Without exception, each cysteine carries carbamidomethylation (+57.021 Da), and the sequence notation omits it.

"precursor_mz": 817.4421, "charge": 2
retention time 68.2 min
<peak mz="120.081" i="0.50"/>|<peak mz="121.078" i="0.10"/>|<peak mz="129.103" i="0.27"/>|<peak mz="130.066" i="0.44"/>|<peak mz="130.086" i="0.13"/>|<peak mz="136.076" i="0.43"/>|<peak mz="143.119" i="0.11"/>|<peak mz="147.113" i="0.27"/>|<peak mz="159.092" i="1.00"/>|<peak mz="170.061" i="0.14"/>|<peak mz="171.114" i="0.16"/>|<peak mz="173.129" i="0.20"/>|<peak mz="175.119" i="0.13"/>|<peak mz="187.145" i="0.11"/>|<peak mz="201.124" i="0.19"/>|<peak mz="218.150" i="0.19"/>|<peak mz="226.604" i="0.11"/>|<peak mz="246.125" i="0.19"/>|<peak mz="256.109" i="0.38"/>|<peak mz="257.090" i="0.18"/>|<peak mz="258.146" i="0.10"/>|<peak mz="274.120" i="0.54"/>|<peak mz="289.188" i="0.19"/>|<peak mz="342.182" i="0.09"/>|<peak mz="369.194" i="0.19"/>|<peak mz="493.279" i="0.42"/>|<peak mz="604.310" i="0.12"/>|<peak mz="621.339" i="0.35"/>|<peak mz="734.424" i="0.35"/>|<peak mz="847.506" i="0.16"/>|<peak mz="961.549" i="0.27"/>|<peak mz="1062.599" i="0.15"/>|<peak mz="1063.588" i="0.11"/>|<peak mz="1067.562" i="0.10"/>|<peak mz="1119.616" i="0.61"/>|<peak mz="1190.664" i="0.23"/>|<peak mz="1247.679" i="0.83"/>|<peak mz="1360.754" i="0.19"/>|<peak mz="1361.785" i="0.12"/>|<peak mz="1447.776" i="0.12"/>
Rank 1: WSIGAGTNLLQGFAAK (high, 99%)
PTMs: none | Formula: C75H116N20O21 | Monoisotopic mass: 1632.8624 Da | Precursor neutral mass: 1632.870 Da | Order not fixed by the main ion series: W1-S2, G12-F13
Fragment assignments:
F immonium	120.08
y1-H2O	129.10
y1-NH3	130.09
int IG-CO	143.12
y1	147.11
W immonium	159.09
int IG	171.11
y2-NH3	201.12
y2	218.15
a2	246.13
b2-H2O	256.11
int SIG	258.15
b2	274.12
y3	289.19
b3-H2O	369.19
y5	493.28
y6-NH3	604.31
y6	621.34
y7	734.42
y8	847.51
y9	961.55
y10	1062.60
y11	1119.62
y12	1190.66
y13	1247.68
y14	1360.75

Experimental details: The sample was sourced from Arabidopsis thaliana. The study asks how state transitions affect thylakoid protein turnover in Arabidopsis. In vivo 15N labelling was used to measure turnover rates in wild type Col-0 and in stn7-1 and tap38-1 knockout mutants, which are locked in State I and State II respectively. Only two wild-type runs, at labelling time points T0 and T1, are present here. Conditions of this sample: strain: Col-0; genotype: wild type; treatment: 15N metabolic labelling. Proteins were digested with trypsin. Run on Orbitrap Exploris 240, fragmented with HCD.